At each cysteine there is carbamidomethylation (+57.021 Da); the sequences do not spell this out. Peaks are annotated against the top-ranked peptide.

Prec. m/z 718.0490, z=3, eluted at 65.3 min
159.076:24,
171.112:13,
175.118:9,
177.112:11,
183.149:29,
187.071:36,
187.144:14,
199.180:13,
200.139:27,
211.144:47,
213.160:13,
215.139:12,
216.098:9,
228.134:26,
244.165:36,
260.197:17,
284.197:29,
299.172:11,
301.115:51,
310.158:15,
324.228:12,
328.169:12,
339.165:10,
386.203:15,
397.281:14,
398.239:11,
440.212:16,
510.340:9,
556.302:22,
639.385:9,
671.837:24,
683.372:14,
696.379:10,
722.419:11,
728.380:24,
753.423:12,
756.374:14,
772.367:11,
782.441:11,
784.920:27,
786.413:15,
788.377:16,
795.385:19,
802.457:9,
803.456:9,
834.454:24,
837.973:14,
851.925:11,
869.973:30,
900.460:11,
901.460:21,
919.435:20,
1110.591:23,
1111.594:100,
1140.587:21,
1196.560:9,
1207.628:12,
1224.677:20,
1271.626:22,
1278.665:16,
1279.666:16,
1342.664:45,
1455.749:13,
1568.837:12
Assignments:
y2+ +LK: 260.20
y3++ +I: 187.14
y4+ +H: 510.34
y5+ +E: 639.39
y6+ +M[Oxidation]: 786.41
y7+ +K[Biotin]: 1140.59
y8+ +M: 1271.63
y9+ +A: 1342.66
y9++: 671.84
y10+ +I: 1455.75
y10++: 728.38
y11+ +L: 1568.84
y11++: 784.92
y12++ +V: 834.45
y13++ +A: 869.97
b2+ +GE: 187.07
b3+ +N: 301.12
y6-CH4SO+: 722.42
y8-CH4SO+: 1207.63
y9-CH4SO+: 1278.67
y10-CH4SO++: 696.38
y12-CH4SO++: 802.46
y13-CH4SO++: 837.97
a2+: 159.08
internal LAV: 284.20
internal NLA: 299.17
internal LAVL: 397.28
internal NLAV: 398.24
y9-CH4SO+ 13C: 1279.67
Best match: GENLAVLIAMK[Biotin]M[Oxidation]EHILK (prob. 0.90)
Modified residues: biotinylation on K11 and oxidation on M12
Formula: C95H162N24O26S3
Monoisotopic mass: 2151.1254 Da
Precursor error: -0.1 ppm
Intensity explained: 46%
Bond coverage: 14 of 16
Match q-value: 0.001
Observed mass: 2151.125 Da
Order not fixed by the main ion series: G1-E2, L16-K17

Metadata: Taxon: Drosophila melanogaster. Protease used: trypsin. Instrument: Orbitrap Eclipse, HCD.